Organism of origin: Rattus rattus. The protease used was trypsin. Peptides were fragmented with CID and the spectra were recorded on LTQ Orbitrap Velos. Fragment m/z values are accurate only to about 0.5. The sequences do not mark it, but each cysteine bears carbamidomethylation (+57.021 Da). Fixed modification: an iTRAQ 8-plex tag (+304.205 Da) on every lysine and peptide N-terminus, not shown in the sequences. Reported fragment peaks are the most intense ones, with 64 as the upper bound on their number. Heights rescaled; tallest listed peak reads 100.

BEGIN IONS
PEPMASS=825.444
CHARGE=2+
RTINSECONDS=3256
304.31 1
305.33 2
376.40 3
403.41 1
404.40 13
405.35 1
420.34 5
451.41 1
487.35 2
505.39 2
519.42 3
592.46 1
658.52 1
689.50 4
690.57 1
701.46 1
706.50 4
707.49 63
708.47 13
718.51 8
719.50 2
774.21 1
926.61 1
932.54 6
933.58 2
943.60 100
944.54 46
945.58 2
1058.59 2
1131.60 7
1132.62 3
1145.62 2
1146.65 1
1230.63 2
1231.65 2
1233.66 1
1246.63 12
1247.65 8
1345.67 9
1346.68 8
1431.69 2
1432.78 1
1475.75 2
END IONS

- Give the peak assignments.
  718.51 y6+, 943.60 y8+, 1145.62 y10+, 1246.63 y11+, 404.40 b1+, 505.39 b2+, 592.46 b3+, 707.49 b4+, 932.54 b6+, 1233.66 b9+, 487.35 b2-H2O+, 689.50 b4-H2O+, 376.40 a1+, 405.35 b1+ isotope, 690.57 b4-H2O+ isotope, 708.47 b4+ isotope, 719.50 y6+ isotope, 933.58 b6+ isotope, 944.54 y8+ isotope, 1146.65 y10+ isotope, 1247.65 y11+ isotope

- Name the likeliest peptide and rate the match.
  * VTSDPQPGFLER | 0.99

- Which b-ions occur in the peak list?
  b1, b2, b3, b4, b6 and b9.